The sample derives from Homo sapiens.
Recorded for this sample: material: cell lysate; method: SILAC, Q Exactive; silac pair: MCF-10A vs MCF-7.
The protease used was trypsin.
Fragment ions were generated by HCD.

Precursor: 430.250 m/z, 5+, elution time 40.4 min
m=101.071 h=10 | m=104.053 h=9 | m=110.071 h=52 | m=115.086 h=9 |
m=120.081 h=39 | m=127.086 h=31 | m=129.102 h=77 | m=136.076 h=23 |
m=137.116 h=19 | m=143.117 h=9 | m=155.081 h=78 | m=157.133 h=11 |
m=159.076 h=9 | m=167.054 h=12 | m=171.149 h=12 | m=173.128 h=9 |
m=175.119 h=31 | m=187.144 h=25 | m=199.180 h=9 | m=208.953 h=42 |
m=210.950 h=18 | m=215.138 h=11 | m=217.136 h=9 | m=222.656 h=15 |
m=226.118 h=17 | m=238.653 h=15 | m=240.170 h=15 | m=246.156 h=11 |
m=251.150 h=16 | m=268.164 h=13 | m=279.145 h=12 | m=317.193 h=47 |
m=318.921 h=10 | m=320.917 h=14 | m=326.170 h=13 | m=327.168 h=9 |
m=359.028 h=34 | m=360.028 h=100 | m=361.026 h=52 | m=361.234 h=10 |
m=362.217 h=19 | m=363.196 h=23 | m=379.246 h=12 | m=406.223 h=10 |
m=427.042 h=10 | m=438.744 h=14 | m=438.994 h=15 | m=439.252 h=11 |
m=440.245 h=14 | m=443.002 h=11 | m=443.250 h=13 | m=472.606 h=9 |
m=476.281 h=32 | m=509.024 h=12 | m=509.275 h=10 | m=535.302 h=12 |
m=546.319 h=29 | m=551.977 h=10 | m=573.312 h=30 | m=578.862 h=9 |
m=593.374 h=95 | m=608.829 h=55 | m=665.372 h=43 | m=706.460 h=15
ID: KIHPQTIIAGWREATKAAR
Match confidence: strong
Intensity explained: 27%; Bonds covered: 8 of 18; Species: Homo sapiens; Neutral mass: 2146.214 Da; Stretches of unproven order: K1-H3, Q5-I7, G10-K16
Ions assigned:
- y11^2, 608.829
- Imm-H, 110.071
- y3, 317.193
- y12^2, 665.372
- b3^3, 127.086
- y1, 175.119
- y10^2, 573.312
- b3-NH3, 362.217
- b4^2, 238.653
- y8-NH3^2, 443.250
- b3, 379.246
- y2, 246.156
- y11^3, 406.223
- b3-H2O, 361.234
- Imm-Q, 101.071
- internal PQT, 327.168